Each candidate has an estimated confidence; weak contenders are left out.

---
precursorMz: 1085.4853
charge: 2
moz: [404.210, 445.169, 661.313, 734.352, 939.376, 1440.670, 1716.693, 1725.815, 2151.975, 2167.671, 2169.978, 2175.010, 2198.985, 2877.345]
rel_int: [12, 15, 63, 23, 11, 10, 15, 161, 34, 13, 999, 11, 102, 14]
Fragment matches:
1725.815	y19
445.169	b5
1440.670	y16-H2O
2169.978	p
Best candidate: GSDGQP(+15.99)GPP(+15.99)GPP(+15.99)GTAGFP(+15.99)GSP(+15.99)GAK
Probability: 0.25
Runners-up: none
Neutral mass: 2168.956 Da

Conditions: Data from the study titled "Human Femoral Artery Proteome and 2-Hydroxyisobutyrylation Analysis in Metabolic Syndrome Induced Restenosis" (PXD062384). Sample species: Homo sapiens. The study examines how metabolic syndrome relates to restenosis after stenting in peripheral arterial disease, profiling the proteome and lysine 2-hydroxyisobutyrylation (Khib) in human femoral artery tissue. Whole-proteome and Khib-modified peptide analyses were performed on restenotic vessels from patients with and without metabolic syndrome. Proteolysis was carried out with trypsin. The mass spectrometer used for acquisition was timsTOF Pro. Multiply charged fragments may be listed at their singly charged m/z, since the data were charge-deconvoluted.